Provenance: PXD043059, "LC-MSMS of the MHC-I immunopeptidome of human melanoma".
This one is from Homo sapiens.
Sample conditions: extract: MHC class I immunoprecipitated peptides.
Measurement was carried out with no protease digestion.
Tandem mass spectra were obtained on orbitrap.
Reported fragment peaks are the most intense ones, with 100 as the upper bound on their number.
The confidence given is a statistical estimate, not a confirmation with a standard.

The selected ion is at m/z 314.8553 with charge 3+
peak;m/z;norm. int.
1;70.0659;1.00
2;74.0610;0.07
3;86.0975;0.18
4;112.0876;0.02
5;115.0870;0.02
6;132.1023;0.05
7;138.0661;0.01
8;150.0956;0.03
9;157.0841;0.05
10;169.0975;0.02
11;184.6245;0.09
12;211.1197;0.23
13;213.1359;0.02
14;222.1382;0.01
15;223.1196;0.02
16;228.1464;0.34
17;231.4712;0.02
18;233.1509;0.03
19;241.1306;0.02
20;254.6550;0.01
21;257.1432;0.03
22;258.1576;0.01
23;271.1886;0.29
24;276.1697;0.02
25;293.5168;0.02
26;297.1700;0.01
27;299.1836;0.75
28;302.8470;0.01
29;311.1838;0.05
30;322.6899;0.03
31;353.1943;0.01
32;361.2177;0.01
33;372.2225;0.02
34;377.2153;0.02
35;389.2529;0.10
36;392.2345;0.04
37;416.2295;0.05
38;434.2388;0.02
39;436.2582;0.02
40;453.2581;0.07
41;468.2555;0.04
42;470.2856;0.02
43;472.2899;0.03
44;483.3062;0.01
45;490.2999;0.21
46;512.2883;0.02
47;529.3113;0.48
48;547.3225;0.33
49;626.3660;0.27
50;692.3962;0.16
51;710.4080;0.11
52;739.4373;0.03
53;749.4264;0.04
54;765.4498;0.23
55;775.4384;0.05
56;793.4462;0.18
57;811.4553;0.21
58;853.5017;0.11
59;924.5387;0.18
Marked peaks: 132.1023 = y1 +L, 233.1509 = y2 +T, 389.2529 = y3 +R, 490.2999 = y4 +T, 547.3225 = y5 +G, 322.6899 = y6^2+ +P, 436.2582 = y8^2+ +RA, 228.1464 = b2 +AR, 299.1836 = b3 +A, 150.0956 = b3^2+, 453.2581 = b5 +PG, 710.4080 = b7 +TR, 811.4553 = b8 +T, 372.2225 = y3-17, 472.2899 = y4-18, 529.3113 = y5-18, 626.3660 = y6-18, 853.5017 = y8-18, 211.1197 = b2-17, 692.3962 = b7-18, 793.4462 = b8-18, 271.1886 = a3, 169.0975 = internal AP, 258.1576 = internal TR, 416.2295 = internal GTRT, 70.0659 = imm(P), 74.0610 = imm(T), 86.0975 = imm(L/I), 112.0876 = imm(R-17)
Call: ARAPGTRTL
Estimated probability: 99%
Not ruled out: n/a
Mods: none
Molecular formula: C39H71N15O12
Calculated monoisotopic mass: 941.5407 Da
Cleavages seen: 8 of 8
Protein match: Metaxin-1 (MTX1, Q13505)
Position in protein: 449-457
Species: Homo sapiens
Measured neutral mass: 941.544 Da
Order taken from the database: none